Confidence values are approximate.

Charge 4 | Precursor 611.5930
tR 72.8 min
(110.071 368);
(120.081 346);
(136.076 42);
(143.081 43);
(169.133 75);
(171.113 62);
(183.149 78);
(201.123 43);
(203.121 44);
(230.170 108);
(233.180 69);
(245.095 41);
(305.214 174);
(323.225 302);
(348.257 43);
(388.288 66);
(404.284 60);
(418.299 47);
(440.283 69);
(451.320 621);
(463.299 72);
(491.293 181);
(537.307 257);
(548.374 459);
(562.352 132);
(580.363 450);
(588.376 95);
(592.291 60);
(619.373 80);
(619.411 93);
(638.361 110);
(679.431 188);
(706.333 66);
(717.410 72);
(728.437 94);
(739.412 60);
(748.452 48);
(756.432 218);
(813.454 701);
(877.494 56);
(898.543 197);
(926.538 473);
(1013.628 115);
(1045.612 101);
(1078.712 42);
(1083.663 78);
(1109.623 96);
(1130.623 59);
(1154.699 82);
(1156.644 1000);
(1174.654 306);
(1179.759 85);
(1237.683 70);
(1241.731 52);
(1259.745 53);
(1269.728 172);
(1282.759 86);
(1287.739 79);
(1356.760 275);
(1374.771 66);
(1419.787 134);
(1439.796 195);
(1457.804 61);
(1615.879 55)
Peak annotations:
451.32	y(1) +K[TMTpro]
580.36	y(2) +E
679.43	y(3) +V
404.28	b(1) +[TMTpro]-V
619.37	b(3) +NT
756.43	b(4) +H
813.45	b(5) +G
926.54	b(6) +I
537.31	b(7)²⁺ +F
1174.65	b(8) +T
1287.74	b(9) +I
1374.77	b(10) +S
562.35	y(2)-H2O
739.41	b(4)-NH3
1156.64	b(8)-H2O
1356.76	b(10)-H2O
1457.80	b(11)-H2O
1615.88	b(13)-H2O
728.44	a(4)
898.54	a(6)
1259.75	a(9)
171.11	internal GI
201.12	internal IS
110.07	imm. H
120.08	imm. F
305.21	intact tag
Candidate sequences:
* [TMTpro]-VNTHGIFTISTASMVEK[TMTpro] (99%)
Modified residues: a TMTpro tag on the N-terminus and a TMTpro tag on K17
Chemical formula: C96[13C]14H181N23[15N]4O32S
Theoretical neutral mass: 2442.3438 Da
Error: -0.4 ppm
Share of listed intensity explained: 63%
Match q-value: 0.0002
Protein's organism: Rattus norvegicus
Measured neutral mass: 2442.343 Da
Order not shown by the fragments: N2-T3, T11-M14

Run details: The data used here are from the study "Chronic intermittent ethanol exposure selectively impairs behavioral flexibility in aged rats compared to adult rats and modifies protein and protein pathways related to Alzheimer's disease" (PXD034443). The material is from Rattus norvegicus. Sample conditions: material: hippocampus; time: aged (70 weeks old at start); tmt mix: ethanol gavage and water gavage rats; fraction: 14. Protease used: trypsin. The data come from Q Exactive HF.